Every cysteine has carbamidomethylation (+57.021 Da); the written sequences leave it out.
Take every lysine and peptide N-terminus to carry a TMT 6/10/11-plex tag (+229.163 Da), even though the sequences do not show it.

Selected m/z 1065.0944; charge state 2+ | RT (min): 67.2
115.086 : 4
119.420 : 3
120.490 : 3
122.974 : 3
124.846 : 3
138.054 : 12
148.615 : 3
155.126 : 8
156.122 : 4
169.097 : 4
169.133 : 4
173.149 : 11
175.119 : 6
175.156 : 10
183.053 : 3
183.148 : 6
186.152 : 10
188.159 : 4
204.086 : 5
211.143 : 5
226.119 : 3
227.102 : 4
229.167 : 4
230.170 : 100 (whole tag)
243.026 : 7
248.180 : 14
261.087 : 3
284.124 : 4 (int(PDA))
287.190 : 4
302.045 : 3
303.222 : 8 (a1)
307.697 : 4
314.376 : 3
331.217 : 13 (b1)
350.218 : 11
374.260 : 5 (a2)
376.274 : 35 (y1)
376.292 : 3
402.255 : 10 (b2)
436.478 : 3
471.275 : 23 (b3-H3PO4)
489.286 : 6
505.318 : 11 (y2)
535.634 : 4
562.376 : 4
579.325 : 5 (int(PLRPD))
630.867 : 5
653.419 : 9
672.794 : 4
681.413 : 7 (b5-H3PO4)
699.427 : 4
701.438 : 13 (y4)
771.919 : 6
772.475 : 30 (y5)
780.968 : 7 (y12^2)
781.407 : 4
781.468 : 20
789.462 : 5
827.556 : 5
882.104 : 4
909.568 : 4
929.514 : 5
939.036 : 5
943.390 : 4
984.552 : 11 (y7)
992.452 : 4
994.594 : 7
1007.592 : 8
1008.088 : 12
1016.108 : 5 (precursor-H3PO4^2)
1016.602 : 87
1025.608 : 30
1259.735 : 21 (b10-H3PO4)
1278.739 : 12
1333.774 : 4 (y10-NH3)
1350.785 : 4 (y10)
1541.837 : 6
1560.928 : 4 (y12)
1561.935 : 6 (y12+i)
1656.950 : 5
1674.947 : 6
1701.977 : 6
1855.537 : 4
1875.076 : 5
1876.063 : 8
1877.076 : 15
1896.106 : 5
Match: TAS[Phospho]PLPLRPDAPVEK
Chance of being right: 99%
Modified residues: phosphorylation on S3; Calculated monoisotopic mass: 2128.1699 Da; Matched intensity: 40%; Observed mass: 2128.174 Da; Residues the ladder does not order: P4-L5, P6-R8, P9-D10, P12-V13

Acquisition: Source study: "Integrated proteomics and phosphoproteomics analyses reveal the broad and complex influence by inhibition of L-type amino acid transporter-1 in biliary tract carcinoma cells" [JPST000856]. The analysed material came from Homo sapiens. The sample: strain: HuCCT1; material: biliary tract cancer cells; extract: IMAC phosphopeptide enrichment. Protease used: trypsin. The instrument in this experiment was Q Exactive.